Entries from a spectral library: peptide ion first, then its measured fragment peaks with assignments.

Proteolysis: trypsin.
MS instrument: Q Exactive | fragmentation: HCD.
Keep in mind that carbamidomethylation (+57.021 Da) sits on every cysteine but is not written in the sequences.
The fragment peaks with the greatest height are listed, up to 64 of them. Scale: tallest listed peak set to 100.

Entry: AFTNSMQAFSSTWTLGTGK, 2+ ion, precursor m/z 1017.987
143.118 27
147.113 19 y1
175.119 61
191.118 27 a2
201.124 18
204.135 33 y2
216.098 18 int(TN)
219.113 36 b2
242.150 19
249.124 21 int(FT)
256.202 21
288.203 22
290.146 28
303.131 19 int(TNS)
318.146 22
320.161 24 b3
362.204 93 y4
374.244 21
461.250 18
475.288 40 y5
521.235 22 b5
576.343 53 y6
589.371 29
634.264 17 b6-H2O
673.327 33
702.456 23
742.451 59
762.430 29
833.512 21
834.360 17
851.365 20
863.465 24 y8
872.450 26
903.456 25
948.524 31
950.500 49 y9
966.475 17
987.524 17
1000.492 18
1001.490 20
1008.523 23
1009.498 31
1037.529 95 y10
1077.564 19
1079.548 29
1086.551 17
1134.588 56
1141.585 19
1144.599 23
1150.587 31
1152.721 28
1184.596 100 y11
1235.635 39
1237.655 29
1255.636 91 y12
1263.658 32
1265.637 29
1295.169 18
1366.672 26 y13-NH3
1383.692 66 y13
1469.732 19
1514.737 35 y14
1570.785 41
1601.767 21 y15
P(correct): 99%

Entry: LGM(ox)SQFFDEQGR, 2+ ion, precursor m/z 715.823
101.071 6 Q immonium
120.048 9
120.081 8 F immonium
136.076 7
143.118 8 a2
159.092 7
171.113 24 b2
175.120 10 y1
199.108 27
201.123 6
205.064 12 int(GM(ox))
216.098 6 int(SQ)
219.150 8
232.141 26 y2
235.075 6 int(M(ox)S)
247.144 9
254.150 6 b3-CH4SO
284.160 7
298.177 12
305.129 8
318.148 25 b3
322.155 19
350.150 10
360.199 17 y3
363.133 6 int(M(ox)SQ)
374.214 7
399.226 7
405.179 9 b4
421.191 10
422.195 11
464.251 21
482.261 15
489.241 32 y4
498.202 6
515.233 6 b5-H2O
533.238 9 b5
560.277 13
581.333 16
604.268 40 y5
630.771 7 y10++
631.322 11
674.819 8
675.319 10
681.294 8
682.288 8
683.824 15 p-CH4SO++
706.816 13 p-H2O++
732.364 25
751.337 68 y6
831.431 42
898.406 100 y7
909.413 7
930.497 13
1008.483 7
1009.460 13
1026.462 29 y8
1031.552 10
1078.485 6
1079.517 11
1080.529 13
1085.531 7
1096.467 10 y9-NH3
1113.497 66 y9
1132.596 13
P(correct): 99%

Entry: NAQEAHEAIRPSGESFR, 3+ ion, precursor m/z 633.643
141.066 10
158.093 40 a2
173.128 13
175.119 14 y1
186.088 26 b2
201.124 12
204.134 9
235.108 11 int(SF)
244.093 11
244.166 22
288.100 8
302.171 8
314.146 21 b3
459.739 8
468.236 8 y8++
520.244 10
532.774 8
533.279 37
533.773 15
560.301 24 y10++
560.796 12
565.945 28
566.275 51
568.275 11
571.949 20 y15+++
572.286 26 y15+++ isotope
576.790 41
590.297 47
593.280 8
595.628 41 y16+++
598.956 44
601.280 14
615.312 10
616.297 9
616.619 9
621.965 11
622.293 31
624.337 10
624.823 32 y11++
627.967 58 p-NH3+++
644.373 11
693.350 67 y12++
728.868 76 y13++
759.399 12
760.403 19
776.395 9
779.368 13 y7
784.385 10 y14-H2O++
793.390 100 y14++
798.379 12
830.431 9
831.441 21
848.413 9 y15-H2O++
848.907 25 y15-NH3++
857.419 78 y15++
880.446 8
897.931 12
898.429 15
917.469 16
918.473 34
951.445 8
1022.486 9
1065.541 22
1152.574 15
P(correct): 99%

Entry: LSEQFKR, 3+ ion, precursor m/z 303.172
63.626 4
70.066 4
72.082 9
84.045 6 E-H2O immonium
84.082 24 K-NH3 immonium
86.097 100 L/I immonium
101.072 11 Q immonium
102.055 3 E immonium
104.053 18
112.087 3 R-NH3 immonium
120.081 14 F immonium
127.087 3
129.066 4
129.103 20
130.087 5
143.118 19
147.113 6
154.050 3
155.118 3
157.076 6
158.093 3 y1-NH3
171.077 11
171.113 5
173.129 3 a2
175.119 29 y1
185.071 16
189.087 20 int(SE-CO)
199.071 3 int(SE-H2O)
200.140 5
217.082 10 int(SE)
217.132 5 y3-NH3++
243.113 6
262.151 5
270.160 12
274.187 7
280.668 8
281.161 12 y4-NH3++
285.122 4
288.203 3
289.675 3 y4++
293.662 2
298.155 8
307.144 5
345.143 2 int(SEQ)
345.190 14 y5-H2O++
354.196 4 y5++
370.696 2
375.233 4
376.239 5
389.201 3 y6-NH3++
397.712 40 y6++
409.219 5
420.228 7
434.218 16
450.285 11 y3
451.278 4
458.186 2
460.252 3
474.267 6
476.198 4
507.267 3
533.294 2
561.318 3 y4-NH3
578.341 18 y4
P(correct): 99%

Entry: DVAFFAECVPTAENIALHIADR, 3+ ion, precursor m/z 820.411
175.119 16 y1
187.108 44 a2
191.118 10 int(AF-CO)
200.140 22 int(NI-CO)
215.103 58 b2
219.113 15 int(AF)
228.134 12 int(NI)
232.112 11
233.165 6
267.150 8 int(FF-CO)
270.109 8
286.140 80 b3
290.081 8 int(EC)
295.144 7 int(FF)
298.140 6
318.181 12 int(VAF)
343.162 40
348.156 7 int(FAE)
361.118 17 int(AEC)
361.183 12 y3
366.182 10 int(AFF)
369.177 13
388.186 6
405.214 9 a4
428.254 8
433.208 24 b4
456.246 19
474.267 10 y4
481.204 6
508.186 6 int(FAEC)
515.321 7
569.333 7
580.275 7 b5
607.251 6
611.326 19 y5
614.388 6
685.426 9
702.369 7 y13-NH3++
710.881 100 y13++
724.410 13 y6
760.416 18 y14++
795.448 25 y7
840.431 12 y15++
871.532 13
895.946 7 y16-H2O++
901.966 17
904.953 13 y16++
940.472 24 y17++
958.474 12
959.479 14
1000.570 20
1014.006 21 y18++
1016.023 11
1022.583 10 y9
1057.544 7
1070.602 8
1071.607 33
1087.545 9 y19++
1123.555 6
1151.617 12 y10
1184.691 21
1222.657 8 y11
1412.804 12
1420.756 95 y13
P(correct): 99%

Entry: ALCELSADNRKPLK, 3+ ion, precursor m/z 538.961
129.103 43 y1-H2O
133.043 16 C(cam) immonium
136.076 5
143.118 35
147.113 7 y1
157.134 60 a2
171.113 30
175.119 10
180.102 5
181.061 5
185.092 5
185.129 18 b2
199.071 5
199.181 6
203.067 9
216.098 19
261.127 6
262.086 5
287.134 7
290.081 15
303.178 6
313.187 16
332.109 10
345.160 5 b3
357.250 7 y3
359.183 12
378.248 9 y6++
390.188 39
403.165 6 int(LCE)
425.265 4
432.221 7
454.267 16
471.583 5
477.586 12 y12+++
514.798 13 y9++
519.268 8
521.347 12
530.259 4
562.334 4 y10-H2O++
571.339 26 y10++
595.285 7
626.856 9 y11-H2O++
635.860 31 y11++
648.312 17
651.829 8
682.316 11
703.335 5
706.869 12 y12-H2O++
707.368 13 y12-NH3++
715.875 100 y12++
718.414 8
719.419 9
720.425 10
747.379 8
755.491 5 y6
777.394 4
779.369 70
789.450 9
816.421 10
860.485 19
876.423 5
908.409 8
1028.591 5 y9
1074.497 4
P(correct): 99%